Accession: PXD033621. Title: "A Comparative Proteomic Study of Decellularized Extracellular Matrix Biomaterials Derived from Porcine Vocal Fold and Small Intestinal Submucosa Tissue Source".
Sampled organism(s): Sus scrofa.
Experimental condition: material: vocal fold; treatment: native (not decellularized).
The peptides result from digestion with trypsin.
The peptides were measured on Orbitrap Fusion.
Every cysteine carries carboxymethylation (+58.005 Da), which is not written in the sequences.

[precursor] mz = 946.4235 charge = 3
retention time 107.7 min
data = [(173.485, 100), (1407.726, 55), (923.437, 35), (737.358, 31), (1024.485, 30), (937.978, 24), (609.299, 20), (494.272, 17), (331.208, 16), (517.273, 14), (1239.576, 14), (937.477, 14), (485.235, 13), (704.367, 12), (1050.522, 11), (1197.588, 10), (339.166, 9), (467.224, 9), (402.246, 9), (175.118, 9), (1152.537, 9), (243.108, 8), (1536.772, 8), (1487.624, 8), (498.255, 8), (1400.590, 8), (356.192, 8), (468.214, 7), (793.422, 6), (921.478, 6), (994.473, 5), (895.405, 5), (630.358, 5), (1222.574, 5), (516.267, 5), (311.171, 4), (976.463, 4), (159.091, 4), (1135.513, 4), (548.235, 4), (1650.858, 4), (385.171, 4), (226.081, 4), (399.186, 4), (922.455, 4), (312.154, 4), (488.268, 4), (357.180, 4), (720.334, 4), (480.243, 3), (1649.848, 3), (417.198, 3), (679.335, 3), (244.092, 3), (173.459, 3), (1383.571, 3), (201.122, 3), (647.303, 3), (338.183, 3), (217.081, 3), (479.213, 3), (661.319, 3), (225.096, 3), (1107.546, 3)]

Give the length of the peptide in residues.
24 amino acid residues.

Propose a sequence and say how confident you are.
LSESVYTDVLDQSCSQTWQDYGVR
Reliability: 0.99
Other candidates: n/a

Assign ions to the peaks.
ion	m/z
y1	175.118
y3	331.208
y4	494.272
y5	609.299
y6	737.358
y7	923.437
y8	1024.485
y9	1152.537
y10	1239.576
y11	1400.590
y12	1487.624
b2	201.122
b4	417.198
b5	516.267
b6	679.335
b8	895.405
b9	994.473
b11	1222.574
y6-17	720.334
y9-17	1135.513
y11-17	1383.571
b3-18	312.154
b4-18	399.186
b5-18	498.255
b6-18	661.319
b9-18	976.463
a5	488.268
int(SE)	217.081
int(DQ)	244.092
int(ESVY)	479.213
imm W	159.091

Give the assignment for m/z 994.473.
m/z 994.473 is b9: the first 9 residues (LSESVYTDV), charge 1+.

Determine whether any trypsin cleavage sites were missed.
It has none.

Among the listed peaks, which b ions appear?
b2, b4, b5, b6, b8, b9 and b11.